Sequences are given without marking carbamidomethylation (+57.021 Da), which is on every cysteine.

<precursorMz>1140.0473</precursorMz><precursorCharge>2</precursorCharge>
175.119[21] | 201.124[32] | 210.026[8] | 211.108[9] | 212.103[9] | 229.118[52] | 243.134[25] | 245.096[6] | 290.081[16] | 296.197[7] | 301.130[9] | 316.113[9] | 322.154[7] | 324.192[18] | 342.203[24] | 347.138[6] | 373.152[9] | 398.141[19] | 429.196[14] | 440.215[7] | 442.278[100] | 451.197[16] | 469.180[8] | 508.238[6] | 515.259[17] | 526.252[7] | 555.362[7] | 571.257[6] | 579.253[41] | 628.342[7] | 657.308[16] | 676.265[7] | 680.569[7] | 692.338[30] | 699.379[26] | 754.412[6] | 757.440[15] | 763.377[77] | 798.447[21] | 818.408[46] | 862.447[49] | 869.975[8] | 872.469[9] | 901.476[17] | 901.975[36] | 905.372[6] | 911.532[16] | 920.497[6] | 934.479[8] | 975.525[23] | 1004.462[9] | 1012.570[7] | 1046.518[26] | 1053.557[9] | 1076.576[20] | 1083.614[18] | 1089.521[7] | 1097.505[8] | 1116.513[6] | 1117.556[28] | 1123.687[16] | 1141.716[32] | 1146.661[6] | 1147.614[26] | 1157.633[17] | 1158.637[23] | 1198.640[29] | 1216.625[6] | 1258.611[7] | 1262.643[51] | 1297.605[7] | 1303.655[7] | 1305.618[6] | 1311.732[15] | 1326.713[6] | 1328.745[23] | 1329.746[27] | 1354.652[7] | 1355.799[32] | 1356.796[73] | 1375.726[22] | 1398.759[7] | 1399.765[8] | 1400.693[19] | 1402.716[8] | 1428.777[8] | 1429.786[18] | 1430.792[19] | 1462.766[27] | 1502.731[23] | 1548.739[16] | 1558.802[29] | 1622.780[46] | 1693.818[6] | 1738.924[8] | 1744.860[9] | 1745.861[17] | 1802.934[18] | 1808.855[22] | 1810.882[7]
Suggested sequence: EVIEN[Deamidated]ACSIDATIVAIQEM[Oxidation]R
Confidence in the match: confident
Modified residues: deamidation on N5 and oxidation on M19
Matched intensity: 46%
Bonds covered: 18 of 19
Protein: Phycobiliprotein ApcE (apcE, Q55544)
Residues the ladder does not order: E1-V2
Fragment annotation: y6 763.377, b2 229.118, y11 1262.643, y7 862.447, y14 1622.780, y4 579.253, a2 201.124, y5 692.338, y11-CH4SO 1198.640, y13 1462.766, y10 1147.614, y6-CH4SO 699.379, b3 342.203, y8 975.525, y16 1808.855, y12 1375.726, y1 175.119, y7-CH4SO 798.447, y9 1076.576, b3-H2O 324.192, y10-CH4SO 1083.614, y16-CH4SO isotope 1745.861, y4-CH4SO 515.259, y3 451.197, b6 657.308, y8-CH4SO 911.532, y12-CH4SO 1311.732, int(IEN[Deamidated]A) 429.196, int(EN[Deamidated]A) 316.113, y16-CH4SO 1744.860, b2-H2O 211.108, y13-CH4SO isotope 1399.765, y13-CH4SO 1398.759, b17-H2O 1810.882, y2 322.154, y5-CH4SO 628.342, y15 1693.818

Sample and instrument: Origin (species): Synechocystis sp. PCC 6803 substr. GT-I. Recorded for this sample: strain: PCC 6803 substrain GT-I; material: cells; medium: BG-11; setting: turbidostat photobioreactor, artificial day-night light regime, 7% CO2. The protease used was trypsin. The instrument was Q Exactive HF, and the fragmentation method was HCD.